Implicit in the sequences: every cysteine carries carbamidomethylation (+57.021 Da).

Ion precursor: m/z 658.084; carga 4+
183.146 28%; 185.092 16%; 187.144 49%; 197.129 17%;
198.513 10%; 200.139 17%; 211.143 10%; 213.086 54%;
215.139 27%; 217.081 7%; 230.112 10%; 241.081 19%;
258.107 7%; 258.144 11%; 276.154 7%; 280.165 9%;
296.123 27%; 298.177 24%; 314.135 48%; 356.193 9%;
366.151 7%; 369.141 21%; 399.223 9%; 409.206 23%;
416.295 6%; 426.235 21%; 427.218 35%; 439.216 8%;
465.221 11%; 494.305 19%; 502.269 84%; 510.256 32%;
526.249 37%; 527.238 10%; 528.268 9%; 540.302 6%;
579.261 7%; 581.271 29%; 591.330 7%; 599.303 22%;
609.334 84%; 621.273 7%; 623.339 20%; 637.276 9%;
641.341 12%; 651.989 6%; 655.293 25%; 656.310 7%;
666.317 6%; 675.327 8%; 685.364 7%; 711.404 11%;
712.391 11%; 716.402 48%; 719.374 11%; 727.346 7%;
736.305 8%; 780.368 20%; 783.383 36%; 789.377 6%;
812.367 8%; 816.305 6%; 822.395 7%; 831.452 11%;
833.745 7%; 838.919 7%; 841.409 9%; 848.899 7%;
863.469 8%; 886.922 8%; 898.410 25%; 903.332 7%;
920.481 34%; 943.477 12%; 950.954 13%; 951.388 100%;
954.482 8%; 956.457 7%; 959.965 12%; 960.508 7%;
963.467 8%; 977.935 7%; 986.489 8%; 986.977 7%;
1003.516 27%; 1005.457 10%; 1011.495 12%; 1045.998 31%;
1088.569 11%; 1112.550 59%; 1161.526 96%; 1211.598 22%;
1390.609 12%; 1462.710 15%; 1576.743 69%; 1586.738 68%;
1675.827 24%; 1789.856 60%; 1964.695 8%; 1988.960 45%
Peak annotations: 183.146 [a2], 211.143 [b2], 258.144 [y2-H2O], 276.154 [y2], 296.123 [int PDT-H2O], 298.177 [a3], 314.135 [int PDT], 366.151 [int NNH], 399.223 [a4], 409.206 [b4-H2O], 427.218 [b4], 439.216 [y3], 465.221 [int VNNH], 526.249 [y4], 540.302 [b5], 599.303 [int PDTLTA], 623.339 [b6-H2O], 637.276 [y5-H2O], 641.341 [b6], 655.293 [y5], 666.317 [y11-NH3++], 712.391 [b7], 780.368 [y13-NH3++], 783.383 [y6], 886.922 [y15-NH3++], 898.410 [y7], 950.954 [y16-NH3++], 954.482 [b9], 1011.495 [y8], 1112.550 [y9], 1211.598 [y10], 1462.710 [y12], 1576.743 [y13], 1675.827 [y14], 1789.856 [y15], 1988.960 [y17]
Suggested sequence: IPDTLTAQNVNNHVTLDKESYEK
Chance of being right: 0.99
Competing matches: n/a
Modifications: none; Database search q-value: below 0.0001; Source protein: Uncharacterized protein (SMACR_06292, A0A8S8ZWH9); Species: Sordaria macrospora; Observed mass: 2628.307 Da; Residues the ladder does not order: I1-P2, D3-T4, N12-H13, E22-K23

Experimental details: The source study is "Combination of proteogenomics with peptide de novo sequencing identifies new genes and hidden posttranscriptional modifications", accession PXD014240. Sample from Sordaria macrospora. Sample conditions: strain: R19027 (wild type); genotype: wild type; genome: PRJNA391581; material: mycelium; time: 7 days; medium: BMM liquid medium; method: trypsin digestion, pH 8. Proteolytic enzyme: trypsin.